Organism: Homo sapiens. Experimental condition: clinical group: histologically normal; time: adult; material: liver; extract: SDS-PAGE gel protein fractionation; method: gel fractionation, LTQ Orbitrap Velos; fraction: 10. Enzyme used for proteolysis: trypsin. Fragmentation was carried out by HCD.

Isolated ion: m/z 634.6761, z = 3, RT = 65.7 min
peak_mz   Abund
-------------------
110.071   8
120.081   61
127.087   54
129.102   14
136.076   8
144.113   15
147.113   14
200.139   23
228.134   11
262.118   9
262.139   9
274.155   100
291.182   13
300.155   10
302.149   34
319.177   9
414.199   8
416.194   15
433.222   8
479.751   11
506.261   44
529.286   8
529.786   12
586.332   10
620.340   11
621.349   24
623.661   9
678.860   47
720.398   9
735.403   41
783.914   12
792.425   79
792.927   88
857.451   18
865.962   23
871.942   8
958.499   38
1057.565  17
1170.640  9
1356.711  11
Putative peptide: (carb)-KFNLDALVTHTLPFDK
Certainty: moderate, 75%
Close rivals: K(carb)FNLDALVTHTLPFDK (very weak, 20%)
Localization is not certain.
Protein match: All-trans-retinol dehydrogenase [NAD(+)] ADH4 (ADH4, P08319) | Location: 345-360 | Taxon: Homo sapiens | Observed mass: 1901.006 Da
Peaks accounted for, taking the likeliest candidate: 147.11 y1 | 262.14 y2 | 506.26 y4 | 720.40 y6 | 857.45 y7 | 958.50 y8 | 479.75 y8^2 | 1057.57 y9 | 529.29 y9^2 | 1170.64 y10 | 621.35 y11^2 | 1356.71 y12 | 678.86 y12^2 | 735.40 y13^2 | 792.43 y14^2 | 865.96 y15^2 | 319.18 b2 | 433.22 b3 | 129.10 y1-18 | 783.91 y14-17^2 | 302.15 b2-17 | 416.19 b3-17 | 144.11 a1 | 291.18 a2 | 200.14 internal NL-28 | 228.13 internal NL | 262.12 internal FN | 300.16 internal LDA | 414.20 internal NLDA | 110.07 imm H | 120.08 imm F | 792.93 y14^2 13C